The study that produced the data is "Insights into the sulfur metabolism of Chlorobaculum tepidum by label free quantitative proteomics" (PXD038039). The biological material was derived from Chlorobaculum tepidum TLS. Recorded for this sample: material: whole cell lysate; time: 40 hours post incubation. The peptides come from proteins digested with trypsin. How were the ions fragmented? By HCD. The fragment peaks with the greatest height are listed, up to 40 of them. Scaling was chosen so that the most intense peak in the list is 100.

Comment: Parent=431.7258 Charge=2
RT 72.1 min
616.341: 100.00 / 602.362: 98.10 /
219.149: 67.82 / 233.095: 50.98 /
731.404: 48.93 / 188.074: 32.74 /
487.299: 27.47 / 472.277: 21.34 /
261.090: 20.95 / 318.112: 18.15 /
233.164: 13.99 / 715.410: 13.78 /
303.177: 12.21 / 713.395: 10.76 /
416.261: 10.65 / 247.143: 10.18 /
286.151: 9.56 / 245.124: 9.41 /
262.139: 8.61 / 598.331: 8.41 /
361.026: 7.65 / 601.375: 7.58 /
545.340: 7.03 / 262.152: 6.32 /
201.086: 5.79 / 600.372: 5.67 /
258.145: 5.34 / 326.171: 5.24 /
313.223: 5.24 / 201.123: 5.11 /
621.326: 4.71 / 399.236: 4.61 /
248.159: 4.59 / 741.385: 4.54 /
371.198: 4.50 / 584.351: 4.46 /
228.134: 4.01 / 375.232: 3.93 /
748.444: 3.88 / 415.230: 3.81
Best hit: MEGLGISR
Reliability: near certain, 99%
Theoretical neutral mass: 861.4378 Da
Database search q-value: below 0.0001
From protein: NADH-quinone oxidoreductase subunit B (nuoB, Q8KEC2)
Residues: 155-162
Neutral mass: 861.437 Da
Matched peaks: int(IS) = 201.12, int(GLG) = 228.13, a2 = 233.10, y2-NH3 = 245.12, int(GIS) = 258.15, b2 = 261.09, y2 = 262.15, b3 = 318.11, y3 = 375.23, y4-NH3 = 415.23, y5 = 545.34, y6-H2O = 584.35, y6 = 602.36, y7-H2O = 713.40, y7 = 731.40
Apparently also in the isolation window: FVEALGAR [z=2] - b2 = 247.14, y3 = 303.18, y4 = 416.26, y5 = 487.30, y6 = 616.34, y7 = 715.41